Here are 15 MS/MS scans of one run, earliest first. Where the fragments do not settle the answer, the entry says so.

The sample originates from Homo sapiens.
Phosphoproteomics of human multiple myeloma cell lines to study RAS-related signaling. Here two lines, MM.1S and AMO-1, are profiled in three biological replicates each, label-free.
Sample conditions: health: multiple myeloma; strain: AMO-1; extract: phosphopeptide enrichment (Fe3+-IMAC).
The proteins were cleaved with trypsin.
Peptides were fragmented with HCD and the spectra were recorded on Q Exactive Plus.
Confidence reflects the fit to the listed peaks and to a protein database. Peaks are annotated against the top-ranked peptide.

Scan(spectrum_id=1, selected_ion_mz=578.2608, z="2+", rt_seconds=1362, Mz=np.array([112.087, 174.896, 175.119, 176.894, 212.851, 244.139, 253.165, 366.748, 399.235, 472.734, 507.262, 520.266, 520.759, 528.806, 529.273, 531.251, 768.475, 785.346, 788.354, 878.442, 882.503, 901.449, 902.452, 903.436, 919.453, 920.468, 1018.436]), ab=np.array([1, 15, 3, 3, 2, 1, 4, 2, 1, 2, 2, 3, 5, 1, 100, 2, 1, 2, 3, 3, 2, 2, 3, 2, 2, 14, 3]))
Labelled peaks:
175.119 y(1)+
399.235 b(3)+
244.139 y(2)-H3PO4+
531.251 y(5)-H3PO4+
788.354 y(7)-H3PO4+
472.734 y(8)-H3PO4++
253.165 b(2)-NH3+
529.273 p-H3PO4++
112.087 imm. R-NH3
Best match: LREQGTES(ph)R
Confidence: probable, 90%
Runners-up: LREQGT(ph)ESR, outside chance, 10%
Localization is not certain.
Modifications: phosphorylation on S8 | Error: -0.9 ppm

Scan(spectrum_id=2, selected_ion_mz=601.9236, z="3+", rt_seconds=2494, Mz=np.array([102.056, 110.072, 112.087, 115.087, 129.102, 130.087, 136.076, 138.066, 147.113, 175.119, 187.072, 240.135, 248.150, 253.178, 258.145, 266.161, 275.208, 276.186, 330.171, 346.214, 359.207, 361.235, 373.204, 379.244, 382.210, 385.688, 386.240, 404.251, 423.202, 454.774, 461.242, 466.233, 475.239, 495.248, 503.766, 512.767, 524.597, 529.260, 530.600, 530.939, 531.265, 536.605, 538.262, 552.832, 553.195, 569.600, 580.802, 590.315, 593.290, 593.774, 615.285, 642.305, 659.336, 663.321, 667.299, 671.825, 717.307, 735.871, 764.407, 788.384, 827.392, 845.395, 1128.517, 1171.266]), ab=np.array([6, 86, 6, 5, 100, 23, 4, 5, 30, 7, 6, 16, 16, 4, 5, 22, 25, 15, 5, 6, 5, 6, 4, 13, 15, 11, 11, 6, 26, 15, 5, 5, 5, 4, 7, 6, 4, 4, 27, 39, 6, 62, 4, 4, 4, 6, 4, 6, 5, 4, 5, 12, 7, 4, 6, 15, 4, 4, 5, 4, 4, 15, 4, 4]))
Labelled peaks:
147.113 y(1)+
275.208 y(2)+
404.251 y(3)+
590.315 y(5)+
266.161 b(2)+
379.244 b(3)+
129.102 y(1)-H2O+
130.087 y(1)-NH3+
386.240 y(3)-H2O+
258.145 y(4)-H2O++
659.336 y(6)-H3PO4+
330.171 y(6)-H3PO4++
788.384 y(7)-H3PO4+
845.395 y(8)-H3PO4+
423.202 y(8)-H3PO4++
248.150 b(2)-H2O+
361.235 b(3)-H2O+
382.210 b(7)-H3PO4++
475.239 b(9)-H3PO4++
187.072 internal GE
102.056 imm. E
110.072 imm. H
Best match: HKLTVS(ph)DGES(ph)GEEKK
Confidence: secure, 98%
Modifications: phosphorylation on S6 and phosphorylation on S10 | Error: +0.0 ppm

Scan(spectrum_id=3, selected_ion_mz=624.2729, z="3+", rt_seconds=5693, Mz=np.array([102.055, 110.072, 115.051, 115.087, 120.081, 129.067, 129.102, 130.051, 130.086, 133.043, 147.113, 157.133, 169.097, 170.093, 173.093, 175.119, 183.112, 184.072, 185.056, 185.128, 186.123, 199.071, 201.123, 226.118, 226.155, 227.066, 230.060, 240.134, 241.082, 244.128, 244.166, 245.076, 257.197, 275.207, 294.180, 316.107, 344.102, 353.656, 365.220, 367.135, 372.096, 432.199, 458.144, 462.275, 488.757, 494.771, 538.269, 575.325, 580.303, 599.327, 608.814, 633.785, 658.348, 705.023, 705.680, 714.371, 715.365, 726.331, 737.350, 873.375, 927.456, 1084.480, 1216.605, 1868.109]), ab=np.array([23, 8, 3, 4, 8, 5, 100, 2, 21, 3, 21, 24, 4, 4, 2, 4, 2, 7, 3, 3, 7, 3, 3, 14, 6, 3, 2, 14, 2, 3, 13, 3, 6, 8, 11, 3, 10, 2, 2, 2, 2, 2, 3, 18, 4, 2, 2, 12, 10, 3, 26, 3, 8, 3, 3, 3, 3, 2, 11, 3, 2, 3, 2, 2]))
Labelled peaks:
147.113 y(1)+
294.180 y(2)+
365.220 y(3)+
183.112 y(3)++
462.275 y(4)+
599.327 y(5)+
494.771 y(9)++
580.303 y(12)++
1216.605 y(13)+
608.814 y(13)++
658.348 y(14)++
715.365 y(15)++
129.102 y(1)-H2O+
130.086 y(1)-NH3+
184.072 b(2)-H3PO4+
344.102 b(3)-H3PO4+
458.144 b(4)-H3PO4+
110.072 imm. H
120.081 imm. F
133.043 imm. C(cam)
Best match: NS(ph)C(cam)NVGGGGGGFKHPAFK
Confidence: secure, 99%
Modifications: phosphorylation on S2 and carbamidomethylation on C3 | Error: -0.7 ppm

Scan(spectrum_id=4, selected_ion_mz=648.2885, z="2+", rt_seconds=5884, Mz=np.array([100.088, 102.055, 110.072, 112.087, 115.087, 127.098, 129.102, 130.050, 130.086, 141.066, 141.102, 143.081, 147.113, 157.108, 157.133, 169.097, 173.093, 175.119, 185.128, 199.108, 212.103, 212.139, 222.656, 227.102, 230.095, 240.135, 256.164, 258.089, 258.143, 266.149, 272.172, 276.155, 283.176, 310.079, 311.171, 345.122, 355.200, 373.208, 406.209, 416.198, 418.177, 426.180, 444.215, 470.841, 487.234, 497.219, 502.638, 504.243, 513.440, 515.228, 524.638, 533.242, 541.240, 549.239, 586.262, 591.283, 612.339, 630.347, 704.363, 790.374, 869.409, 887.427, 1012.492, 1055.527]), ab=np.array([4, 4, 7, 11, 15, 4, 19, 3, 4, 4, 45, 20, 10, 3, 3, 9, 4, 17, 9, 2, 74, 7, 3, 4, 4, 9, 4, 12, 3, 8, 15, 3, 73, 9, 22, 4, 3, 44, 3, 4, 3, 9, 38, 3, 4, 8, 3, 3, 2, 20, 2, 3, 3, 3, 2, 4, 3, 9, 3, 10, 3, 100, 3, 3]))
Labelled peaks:
147.113 y(1)+
276.155 y(2)+
373.208 y(3)+
630.347 y(6)+
790.374 y(7)+
887.427 y(8)+
444.215 y(8)++
143.081 b(2)+
310.079 b(3)+
129.102 y(1)-H2O+
130.086 y(1)-NH3+
258.143 y(2)-H2O+
355.200 y(3)-H2O+
612.339 y(6)-H2O+
869.409 y(8)-H2O+
1055.527 y(10)-H3PO4+
212.103 b(3)-H3PO4+
311.171 b(4)-H3PO4+
115.087 a(2)+
141.102 internal AP-CO
169.097 internal AP
199.108 internal PE-CO
227.102 internal PE
230.095 internal PC(cam)-CO
258.089 internal PC(cam)
345.122 internal PC(cam)S
418.177 internal C(cam)SVA
515.228 internal PC(cam)SVA
102.055 imm. E
Best match: AAS(ph)VPC(cam)SVAPEK
Confidence: secure, 99%
Modifications: phosphorylation on S3 and carbamidomethylation on C6 | Error: -0.3 ppm

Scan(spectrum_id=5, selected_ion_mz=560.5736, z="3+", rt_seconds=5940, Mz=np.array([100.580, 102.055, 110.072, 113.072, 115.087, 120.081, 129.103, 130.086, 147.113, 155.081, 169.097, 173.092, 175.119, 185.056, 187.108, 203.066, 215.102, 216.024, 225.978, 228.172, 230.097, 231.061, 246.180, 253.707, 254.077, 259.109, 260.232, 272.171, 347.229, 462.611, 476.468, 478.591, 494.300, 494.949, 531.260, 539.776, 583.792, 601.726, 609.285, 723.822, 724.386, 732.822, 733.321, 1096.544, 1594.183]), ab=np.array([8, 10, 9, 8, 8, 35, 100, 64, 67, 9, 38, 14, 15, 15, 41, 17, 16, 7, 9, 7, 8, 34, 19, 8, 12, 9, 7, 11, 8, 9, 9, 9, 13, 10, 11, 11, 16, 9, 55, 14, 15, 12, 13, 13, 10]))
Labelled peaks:
147.113 y(1)+
246.180 y(2)+
347.229 y(3)+
494.300 y(4)+
724.386 y(6)+
1096.544 y(9)+
733.321 y(12)++
215.102 b(2)+
129.103 y(1)-H2O+
130.086 y(1)-NH3+
228.172 y(2)-H2O+
539.776 y(9)-H2O++
583.792 y(10)-NH3++
187.108 a(2)+
102.055 imm. E
120.081 imm. F
Best match: VDDS(ph)SEDKTEFTVK
Confidence: uncertain, 50%
Runners-up: VDDSS(ph)EDKTEFTVK, uncertain, 45%
Localization is not certain.

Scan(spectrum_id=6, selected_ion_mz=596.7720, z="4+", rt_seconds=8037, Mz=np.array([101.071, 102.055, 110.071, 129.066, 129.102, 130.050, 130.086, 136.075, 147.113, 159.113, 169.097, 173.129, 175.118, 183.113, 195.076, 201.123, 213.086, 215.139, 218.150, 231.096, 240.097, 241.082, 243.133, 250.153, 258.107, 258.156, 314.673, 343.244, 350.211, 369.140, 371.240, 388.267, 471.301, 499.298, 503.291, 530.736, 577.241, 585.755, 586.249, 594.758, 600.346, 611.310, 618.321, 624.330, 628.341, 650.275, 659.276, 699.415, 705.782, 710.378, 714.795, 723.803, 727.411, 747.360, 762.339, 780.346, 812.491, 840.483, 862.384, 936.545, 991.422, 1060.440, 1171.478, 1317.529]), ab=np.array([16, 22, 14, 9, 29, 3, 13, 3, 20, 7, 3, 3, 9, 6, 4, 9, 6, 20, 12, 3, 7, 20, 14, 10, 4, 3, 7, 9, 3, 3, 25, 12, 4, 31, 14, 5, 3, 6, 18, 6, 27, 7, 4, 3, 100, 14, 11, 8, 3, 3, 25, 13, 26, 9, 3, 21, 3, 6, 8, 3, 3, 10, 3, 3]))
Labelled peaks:
147.113 y(1)+
218.150 y(2)+
503.291 y(4)+
618.321 y(5)+
747.360 y(6)+
862.384 y(7)+
991.422 y(8)+
586.249 y(14)+++
258.156 b(2)+
371.240 b(3)+
499.298 b(4)+
250.153 b(4)++
628.341 b(5)+
314.673 b(5)++
727.411 b(6)+
129.102 y(1)-H2O+
130.086 y(1)-NH3+
201.123 y(2)-NH3+
594.758 y(10)-H3PO4++
659.276 y(11)-H3PO4++
723.803 y(12)-H3PO4++
780.346 y(13)-H3PO4++
611.310 b(5)-NH3+
710.378 b(6)-NH3+
343.244 a(3)+
471.301 a(4)+
600.346 a(5)+
699.415 a(6)+
215.139 internal TI
240.097 internal QE-H2O
243.133 internal LE
258.107 internal QE
101.071 imm. Q
102.055 imm. E
Best match: RTIQEVLEEQS(ph)EDEDREAK
Confidence: secure, 99%
Modifications: phosphorylation on S11 | Error: +2.0 ppm

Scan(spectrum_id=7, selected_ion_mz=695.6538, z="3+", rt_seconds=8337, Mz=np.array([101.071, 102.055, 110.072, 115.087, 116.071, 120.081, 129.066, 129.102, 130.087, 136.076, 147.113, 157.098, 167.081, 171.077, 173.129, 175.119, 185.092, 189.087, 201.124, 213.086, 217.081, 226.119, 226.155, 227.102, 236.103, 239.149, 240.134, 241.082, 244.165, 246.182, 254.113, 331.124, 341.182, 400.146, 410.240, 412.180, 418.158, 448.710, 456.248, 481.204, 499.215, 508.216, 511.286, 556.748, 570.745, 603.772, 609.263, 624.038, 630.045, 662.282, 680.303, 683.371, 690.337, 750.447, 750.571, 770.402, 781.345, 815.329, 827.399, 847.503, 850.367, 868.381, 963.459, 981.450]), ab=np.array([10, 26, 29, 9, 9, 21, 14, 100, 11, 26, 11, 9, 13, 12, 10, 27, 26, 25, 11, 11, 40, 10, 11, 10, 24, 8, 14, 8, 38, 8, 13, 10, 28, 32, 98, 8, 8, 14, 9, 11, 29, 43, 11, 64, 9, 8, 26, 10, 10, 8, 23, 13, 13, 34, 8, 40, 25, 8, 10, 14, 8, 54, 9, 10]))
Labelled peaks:
147.113 y(1)+
244.165 y(2)+
508.216 y(4)+
609.263 y(5)+
680.303 y(6)+
781.345 y(7)+
868.381 y(8)+
217.081 b(2)+
331.124 b(3)+
418.158 b(4)+
129.102 y(1)-H2O+
130.087 y(1)-NH3+
226.155 y(2)-H2O+
157.098 y(3)-H3PO4++
410.240 y(4)-H3PO4+
511.286 y(5)-H3PO4+
683.371 y(7)-H3PO4+
770.402 y(8)-H3PO4+
850.367 y(8)-H2O+
963.459 y(9)-H2O+
400.146 b(4)-H2O+
499.215 b(5)-H2O+
189.087 a(2)+
167.081 internal SP-H2O
173.129 internal IS-CO
185.092 internal SP
201.124 internal IS
456.248 internal PSSAI
Best match: TDNSVASSPSSAISTATPS(ph)PK
Confidence: secure, 99%
Modifications: phosphorylation on S19 | Error: +4.1 ppm

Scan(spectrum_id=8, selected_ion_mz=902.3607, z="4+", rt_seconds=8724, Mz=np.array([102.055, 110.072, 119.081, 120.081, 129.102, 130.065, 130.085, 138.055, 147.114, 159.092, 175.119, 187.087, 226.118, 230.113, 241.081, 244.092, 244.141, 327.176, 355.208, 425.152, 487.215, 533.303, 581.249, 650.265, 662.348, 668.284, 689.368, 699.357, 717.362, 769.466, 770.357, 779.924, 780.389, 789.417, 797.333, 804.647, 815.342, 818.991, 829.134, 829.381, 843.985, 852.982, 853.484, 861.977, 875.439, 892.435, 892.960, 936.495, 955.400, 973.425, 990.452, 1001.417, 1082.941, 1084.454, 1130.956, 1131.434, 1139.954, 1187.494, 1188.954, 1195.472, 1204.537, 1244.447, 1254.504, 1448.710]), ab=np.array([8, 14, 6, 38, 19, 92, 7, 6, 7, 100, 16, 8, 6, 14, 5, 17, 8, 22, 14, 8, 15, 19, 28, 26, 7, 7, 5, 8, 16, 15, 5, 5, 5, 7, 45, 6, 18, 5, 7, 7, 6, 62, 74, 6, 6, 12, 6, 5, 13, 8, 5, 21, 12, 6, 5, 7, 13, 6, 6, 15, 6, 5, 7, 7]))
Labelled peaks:
147.114 y(1)+
533.303 y(5)+
662.348 y(6)+
892.435 y(8)+
1131.434 y(19)++
1188.954 y(20)++
244.141 b(2)+
425.152 b(3)+
581.249 b(5)+
668.284 b(6)+
815.342 b(7)+
1001.417 b(8)+
129.102 y(1)-H2O+
130.085 y(1)-NH3+
990.452 y(9)-NH3+
1204.537 y(11)-H3PO4+
1139.954 y(20)-H3PO4++
1244.447 y(21)-NH3++
1254.504 y(22)-H3PO4++
327.176 b(3)-H3PO4+
650.265 b(6)-H2O+
717.362 b(7)-H3PO4+
797.333 b(7)-H2O+
1084.454 b(9)-H2O+
973.425 a(8)+
230.113 internal TQ
244.092 internal QD
102.055 imm. E
120.081 imm. F
159.092 imm. W
Best match: RST(ph)GVSFWTQDSDENEQEQQS(ph)DTEEGSNKK
Confidence: uncertain, 45%
Runners-up: RS(ph)TGVSFWTQDSDENEQEQQS(ph)DTEEGSNKK, outside chance, 25%; RST(ph)GVSFWTQDS(ph)DENEQEQQSDTEEGSNKK, outside chance, 10%; RS(ph)TGVSFWTQDS(ph)DENEQEQQSDTEEGSNKK, outside chance, 5%
Localization is not certain.

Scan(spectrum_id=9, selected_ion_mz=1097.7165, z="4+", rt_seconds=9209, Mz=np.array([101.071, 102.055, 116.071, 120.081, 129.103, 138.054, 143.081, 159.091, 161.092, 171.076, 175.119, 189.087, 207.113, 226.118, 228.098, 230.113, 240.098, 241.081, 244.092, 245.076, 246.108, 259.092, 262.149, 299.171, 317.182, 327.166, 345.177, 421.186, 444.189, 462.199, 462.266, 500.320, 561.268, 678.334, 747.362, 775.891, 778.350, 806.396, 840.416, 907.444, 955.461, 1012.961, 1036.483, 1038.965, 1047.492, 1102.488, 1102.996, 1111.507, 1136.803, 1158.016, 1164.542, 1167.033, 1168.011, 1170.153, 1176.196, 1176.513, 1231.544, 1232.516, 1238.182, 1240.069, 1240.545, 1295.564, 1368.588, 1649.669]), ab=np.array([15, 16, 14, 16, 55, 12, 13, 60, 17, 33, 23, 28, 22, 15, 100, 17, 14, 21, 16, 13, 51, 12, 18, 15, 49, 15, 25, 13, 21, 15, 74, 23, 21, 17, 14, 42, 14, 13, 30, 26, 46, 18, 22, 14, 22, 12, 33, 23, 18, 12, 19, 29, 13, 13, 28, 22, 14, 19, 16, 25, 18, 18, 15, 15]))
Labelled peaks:
175.119 y(1)+
262.149 y(2)+
462.266 y(4)+
678.334 y(6)+
806.396 y(7)+
907.444 y(8)+
1036.483 y(9)+
775.891 y(14)++
840.416 y(15)++
955.461 y(17)++
1012.961 y(18)++
189.087 b(2)+
246.108 b(3)+
345.177 b(4)+
1047.492 y(19)-H3PO4++
1111.507 y(20)-H3PO4++
1240.069 y(22)-H3PO4++
1368.588 y(24)-H3PO4++
171.076 b(2)-H2O+
228.098 b(3)-H2O+
327.166 b(4)-H2O+
561.268 b(6)-H2O+
161.092 a(2)+
317.182 a(4)+
230.113 internal TQ
241.081 internal EE-H2O
244.092 internal QD
245.076 internal DE
259.092 internal EE
421.186 internal SFW
101.071 imm. Q
102.055 imm. E
120.081 imm. F
159.091 imm. W
Best match: STGVSFWTQDSDENEQEQQS(ph)DTEEGSNKKETQTDSISR
Confidence: favoured, 80%

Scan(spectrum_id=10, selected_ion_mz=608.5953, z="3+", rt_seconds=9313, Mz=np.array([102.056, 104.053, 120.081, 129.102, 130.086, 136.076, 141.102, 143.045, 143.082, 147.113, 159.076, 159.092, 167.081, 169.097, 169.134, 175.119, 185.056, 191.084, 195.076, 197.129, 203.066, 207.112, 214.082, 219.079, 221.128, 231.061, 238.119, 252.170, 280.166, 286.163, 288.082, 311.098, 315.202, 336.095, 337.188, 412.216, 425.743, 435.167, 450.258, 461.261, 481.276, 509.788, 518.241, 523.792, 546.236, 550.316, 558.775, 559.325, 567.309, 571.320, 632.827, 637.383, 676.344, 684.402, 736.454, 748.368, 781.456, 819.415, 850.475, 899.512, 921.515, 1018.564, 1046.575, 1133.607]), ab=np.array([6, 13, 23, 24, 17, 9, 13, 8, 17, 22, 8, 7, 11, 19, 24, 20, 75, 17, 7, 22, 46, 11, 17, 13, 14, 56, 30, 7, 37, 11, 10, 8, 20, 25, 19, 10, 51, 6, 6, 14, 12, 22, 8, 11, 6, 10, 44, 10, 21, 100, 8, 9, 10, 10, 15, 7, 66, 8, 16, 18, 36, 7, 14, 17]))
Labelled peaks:
147.113 y(1)+
315.202 y(3)+
231.061 b(2)+
288.082 b(3)+
129.102 y(1)-H2O+
130.086 y(1)-NH3+
481.276 y(5)-H3PO4+
637.383 y(6)-H3PO4+
736.454 y(7)-H3PO4+
899.512 y(8)-H3PO4+
450.258 y(8)-H3PO4++
1046.575 y(9)-H3PO4+
523.792 y(9)-H3PO4++
1133.607 y(10)-H3PO4+
567.309 y(10)-H3PO4++
632.827 y(11)-H3PO4++
676.344 y(12)-H3PO4++
748.368 y(14)-H3PO4++
203.066 a(2)+
336.095 internal S(ph)PA
104.053 imm. M
120.081 imm. F
136.076 imm. Y
Best match: DDGSSMSFYVRPS(ph)PAK
Confidence: secure, 99%
Modifications: phosphorylation on S13 | Error: +2.4 ppm

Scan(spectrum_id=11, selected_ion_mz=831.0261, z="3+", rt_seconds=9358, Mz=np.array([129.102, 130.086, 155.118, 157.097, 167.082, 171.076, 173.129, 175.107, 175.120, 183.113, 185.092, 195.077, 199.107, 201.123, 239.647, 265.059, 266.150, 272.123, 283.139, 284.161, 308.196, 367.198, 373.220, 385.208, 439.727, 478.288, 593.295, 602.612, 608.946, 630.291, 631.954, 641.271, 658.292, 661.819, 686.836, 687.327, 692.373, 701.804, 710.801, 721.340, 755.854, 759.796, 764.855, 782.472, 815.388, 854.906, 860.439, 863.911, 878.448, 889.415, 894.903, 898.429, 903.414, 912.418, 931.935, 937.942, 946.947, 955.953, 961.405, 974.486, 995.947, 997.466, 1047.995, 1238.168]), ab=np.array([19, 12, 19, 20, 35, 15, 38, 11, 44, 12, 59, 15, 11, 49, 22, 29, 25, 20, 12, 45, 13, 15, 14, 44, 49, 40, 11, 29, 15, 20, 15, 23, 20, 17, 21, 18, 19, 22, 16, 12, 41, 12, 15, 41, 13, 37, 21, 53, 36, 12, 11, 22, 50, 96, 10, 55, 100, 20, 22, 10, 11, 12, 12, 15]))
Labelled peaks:
175.120 y(1)+
478.288 y(3)+
239.647 y(3)++
878.448 y(7)+
439.727 y(7)++
630.291 y(10)++
686.836 y(11)++
201.123 b(2)+
860.439 y(7)-H2O+
721.340 y(12)-H3PO4++
764.855 y(13)-H3PO4++
815.388 y(14)-H3PO4++
863.911 y(15)-H3PO4++
955.953 y(17)-H3PO4++
183.113 b(2)-H2O+
284.161 b(3)-H2O+
385.208 b(4)-H3PO4+
173.129 a(2)+
272.123 internal DGV
Best match: LSTT(ph)PSPTSS(ph)LHEDGVEDFRR
Confidence: outside chance, 30%
Runners-up: LST(ph)TPSPTSS(ph)LHEDGVEDFRR, outside chance, 30%; LSTT(ph)PSPTS(ph)SLHEDGVEDFRR, outside chance, 10%; LST(ph)TPSPTS(ph)SLHEDGVEDFRR, outside chance, 10%
Localization is not certain.

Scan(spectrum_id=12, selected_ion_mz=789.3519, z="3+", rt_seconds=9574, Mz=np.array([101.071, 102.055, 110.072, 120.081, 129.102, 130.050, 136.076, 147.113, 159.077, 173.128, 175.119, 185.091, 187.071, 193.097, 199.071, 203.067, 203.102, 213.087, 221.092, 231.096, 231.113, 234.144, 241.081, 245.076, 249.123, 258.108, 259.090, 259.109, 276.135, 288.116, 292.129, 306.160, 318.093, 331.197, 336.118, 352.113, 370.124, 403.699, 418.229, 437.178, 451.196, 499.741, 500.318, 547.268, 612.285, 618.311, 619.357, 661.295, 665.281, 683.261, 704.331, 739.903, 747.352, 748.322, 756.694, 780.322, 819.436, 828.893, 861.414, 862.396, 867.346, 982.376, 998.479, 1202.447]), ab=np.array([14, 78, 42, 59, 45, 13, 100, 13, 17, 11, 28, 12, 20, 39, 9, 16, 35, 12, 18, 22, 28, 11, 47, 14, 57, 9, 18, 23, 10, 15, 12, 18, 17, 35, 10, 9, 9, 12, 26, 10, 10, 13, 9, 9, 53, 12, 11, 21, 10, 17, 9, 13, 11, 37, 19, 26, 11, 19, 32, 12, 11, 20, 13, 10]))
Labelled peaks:
175.119 y(1)+
306.160 y(2)+
661.295 y(5)+
748.322 y(6)+
861.414 y(7)+
998.479 y(8)+
499.741 y(8)++
828.893 y(14)++
612.285 b(6)-H3PO4+
403.699 b(8)-H3PO4++
704.331 b(13)-H3PO4++
756.694 p-H3PO4+++
102.055 imm. E
110.072 imm. H
120.081 imm. F
136.076 imm. Y
Best match: GNTRNS(ph)PPPYGFHLSPEEMR
Confidence: probable, 85%
Modifications: phosphorylation on S6 | Error: +1.2 ppm

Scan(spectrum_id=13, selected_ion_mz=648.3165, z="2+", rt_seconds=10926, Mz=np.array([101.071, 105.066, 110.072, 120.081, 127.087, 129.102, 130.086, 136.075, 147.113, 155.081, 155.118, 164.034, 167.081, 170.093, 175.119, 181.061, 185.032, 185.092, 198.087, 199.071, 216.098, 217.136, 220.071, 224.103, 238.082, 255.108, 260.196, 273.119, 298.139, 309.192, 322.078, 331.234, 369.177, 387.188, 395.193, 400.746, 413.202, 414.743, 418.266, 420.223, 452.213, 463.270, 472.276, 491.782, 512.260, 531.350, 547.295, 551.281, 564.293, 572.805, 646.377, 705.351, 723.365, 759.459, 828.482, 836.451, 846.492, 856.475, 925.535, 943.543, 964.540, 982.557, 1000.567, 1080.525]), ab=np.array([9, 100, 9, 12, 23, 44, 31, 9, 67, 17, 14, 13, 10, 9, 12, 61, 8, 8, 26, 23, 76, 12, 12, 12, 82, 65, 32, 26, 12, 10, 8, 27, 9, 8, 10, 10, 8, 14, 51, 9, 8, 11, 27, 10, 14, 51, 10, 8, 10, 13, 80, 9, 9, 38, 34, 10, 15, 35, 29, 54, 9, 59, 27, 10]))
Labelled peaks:
147.113 y(1)+
260.196 y(2)+
331.234 y(3)+
418.266 y(4)+
531.350 y(5)+
646.377 y(6)+
759.459 y(7)+
512.260 y(9)++
1080.525 y(10)+
216.098 b(2)+
273.119 b(3)+
129.102 y(1)-H2O+
130.086 y(1)-NH3+
828.482 y(8)-H3PO4+
414.743 y(8)-H3PO4++
925.535 y(9)-H3PO4+
463.270 y(9)-H3PO4++
982.557 y(10)-H3PO4+
491.782 y(10)-H3PO4++
198.087 b(2)-H2O+
199.071 b(2)-NH3+
255.108 b(3)-H2O+
127.087 internal GP-CO
155.081 internal GP
322.078 internal GPS(ph)
387.188 internal DLSA
101.071 imm. Q
Best match: SQGPS(ph)LDLSALK
Confidence: secure, 98%
Modifications: phosphorylation on S5 | Error: +1.1 ppm

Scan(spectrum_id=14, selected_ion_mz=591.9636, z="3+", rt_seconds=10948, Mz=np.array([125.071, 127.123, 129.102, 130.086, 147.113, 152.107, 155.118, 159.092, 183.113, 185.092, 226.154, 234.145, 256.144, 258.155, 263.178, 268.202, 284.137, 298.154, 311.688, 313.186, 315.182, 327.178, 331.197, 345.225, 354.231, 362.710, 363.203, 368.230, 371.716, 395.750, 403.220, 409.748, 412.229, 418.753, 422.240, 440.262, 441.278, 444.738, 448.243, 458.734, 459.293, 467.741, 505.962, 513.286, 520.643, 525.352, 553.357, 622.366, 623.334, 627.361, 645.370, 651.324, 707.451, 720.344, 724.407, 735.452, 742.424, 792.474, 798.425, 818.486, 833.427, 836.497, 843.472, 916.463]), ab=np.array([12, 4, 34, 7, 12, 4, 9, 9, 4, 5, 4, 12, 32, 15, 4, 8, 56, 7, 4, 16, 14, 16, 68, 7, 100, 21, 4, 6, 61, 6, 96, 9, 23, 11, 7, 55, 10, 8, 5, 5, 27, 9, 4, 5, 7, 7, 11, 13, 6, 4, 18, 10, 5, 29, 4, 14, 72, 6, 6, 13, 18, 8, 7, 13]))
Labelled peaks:
147.113 y(1)+
234.145 y(2)+
331.197 y(3)+
459.293 y(4)+
645.370 y(5)+
742.424 y(6)+
371.716 y(6)++
843.472 y(7)+
422.240 y(7)++
258.155 b(2)+
651.324 b(5)+
129.102 y(1)-H2O+
130.086 y(1)-NH3+
313.186 y(3)-H2O+
441.278 y(4)-H2O+
627.361 y(5)-H2O+
724.407 y(6)-H2O+
362.710 y(6)-H2O++
363.203 y(6)-NH3++
327.178 b(3)-H3PO4+
440.262 b(4)-H3PO4+
720.344 b(6)-H3PO4+
833.427 b(7)-H3PO4+
467.741 b(8)-H3PO4++
185.092 internal PS
226.154 internal KP
256.144 internal PW-CO
284.137 internal PW
315.182 internal WK
513.286 internal TPWK
159.092 imm. W
Best match: RTS(ph)IIS(ph)LTPWKPSK
Confidence: probable, 95%
Modifications: phosphorylation on S3 and phosphorylation on S6 | Error: +3.5 ppm

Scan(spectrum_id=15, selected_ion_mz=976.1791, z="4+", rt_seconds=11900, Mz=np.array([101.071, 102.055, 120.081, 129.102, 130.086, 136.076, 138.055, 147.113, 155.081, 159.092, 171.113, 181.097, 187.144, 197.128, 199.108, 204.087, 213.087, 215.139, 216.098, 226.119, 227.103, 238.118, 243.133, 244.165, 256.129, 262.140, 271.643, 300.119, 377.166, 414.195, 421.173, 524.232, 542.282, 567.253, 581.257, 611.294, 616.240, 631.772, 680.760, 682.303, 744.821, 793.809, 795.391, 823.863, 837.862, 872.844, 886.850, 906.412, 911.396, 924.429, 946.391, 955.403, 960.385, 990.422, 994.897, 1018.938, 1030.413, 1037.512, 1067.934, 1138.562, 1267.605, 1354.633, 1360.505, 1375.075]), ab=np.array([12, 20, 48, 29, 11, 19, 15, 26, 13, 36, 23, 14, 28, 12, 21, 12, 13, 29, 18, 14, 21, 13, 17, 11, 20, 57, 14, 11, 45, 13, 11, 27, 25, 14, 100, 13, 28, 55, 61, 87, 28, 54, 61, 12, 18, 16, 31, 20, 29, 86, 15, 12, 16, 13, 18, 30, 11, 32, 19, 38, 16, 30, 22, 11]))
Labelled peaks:
147.113 y(1)+
262.140 y(2)+
377.166 y(3)+
524.232 y(4)+
581.257 y(5)+
682.303 y(6)+
795.391 y(7)+
924.429 y(8)+
1037.512 y(9)+
1138.562 y(10)+
1267.605 y(11)+
1354.633 y(12)+
542.282 b(4)+
271.643 b(4)++
616.240 b(9)++
1360.505 b(10)+
680.760 b(10)++
793.809 b(12)++
886.850 b(13)++
960.385 b(14)++
1067.934 b(17)++
129.102 y(1)-H2O+
130.086 y(1)-NH3+
906.412 y(8)-H2O+
611.294 b(5)-H3PO4+
567.253 b(9)-H3PO4++
631.772 b(10)-H3PO4++
744.821 b(12)-H3PO4++
837.862 b(13)-H3PO4++
911.396 b(14)-H3PO4++
994.897 b(15)-H2O++
990.422 b(16)-H3PO4++
1030.413 b(16)-H2O++
1018.938 b(17)-H3PO4++
155.081 internal GP
171.113 internal PT-CO
181.097 internal PT-H2O
187.144 internal TI-CO
197.128 internal TI-H2O
199.108 internal PT
215.139 internal TI
216.098 internal SQ
226.119 internal AGP
227.103 internal EP
238.118 internal GPT-H2O
243.133 internal IE
256.129 internal GPT
414.195 internal PTSQ
421.173 internal TGFD
101.071 imm. Q
102.055 imm. E
120.081 imm. F
136.076 imm. Y
159.092 imm. W
Best match: RRNDS(ph)YTEEEPEWFSAGPTSQSETIELTGFDDK
Confidence: favoured, 65%
Runners-up: RRNDSYT(ph)EEEPEWFSAGPTSQSETIELTGFDDK, outside chance, 35%
Localization is not certain.